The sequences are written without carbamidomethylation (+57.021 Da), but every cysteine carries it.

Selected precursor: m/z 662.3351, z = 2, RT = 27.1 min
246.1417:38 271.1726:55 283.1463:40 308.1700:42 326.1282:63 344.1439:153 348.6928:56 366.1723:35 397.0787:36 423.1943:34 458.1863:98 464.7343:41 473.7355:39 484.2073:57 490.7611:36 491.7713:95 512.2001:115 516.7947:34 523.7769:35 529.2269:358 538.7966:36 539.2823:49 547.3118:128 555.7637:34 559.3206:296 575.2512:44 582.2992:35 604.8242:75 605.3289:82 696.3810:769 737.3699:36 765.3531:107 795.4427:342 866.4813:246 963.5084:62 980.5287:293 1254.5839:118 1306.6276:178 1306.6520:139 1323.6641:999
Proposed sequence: DDLNAVHVEGVR, probability 99%
Calculated monoisotopic mass: 1322.6579 Da | Mass error: -1.7 ppm | Protein: NADH-ubiquinone oxidoreductase (CCNA_02993, A0A0H3CBZ3) | Position in protein: 82-93 | Protein's organism: Caulobacter vibrioides | Residues whose order the peaks leave open: V8-R12
Assigned peaks: int(AVH) at 308.1700; b3 at 344.1439; y6²⁺ at 348.6928; b4 at 458.1863; y9²⁺ at 490.7611; b5-NH3 at 512.2001; b5 at 529.2269; y10-NH3²⁺ at 538.7966; y10²⁺ at 547.3118; y5 at 559.3206; y11²⁺ at 604.8242; y11²⁺ 13C at 605.3289; y6 at 696.3810; b7 at 765.3531; y7 at 795.4427; y8 at 866.4813; y9-NH3 at 963.5084; y9 at 980.5287; precursor at 1323.6641

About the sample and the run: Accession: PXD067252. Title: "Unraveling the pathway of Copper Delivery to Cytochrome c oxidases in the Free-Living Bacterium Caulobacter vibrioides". Organism(s): Caulobacter vibrioides NA1000. Sample conditions: strain: NA1000; material: whole cells. Enzyme: trypsin. Spectra from timsTOF Pro.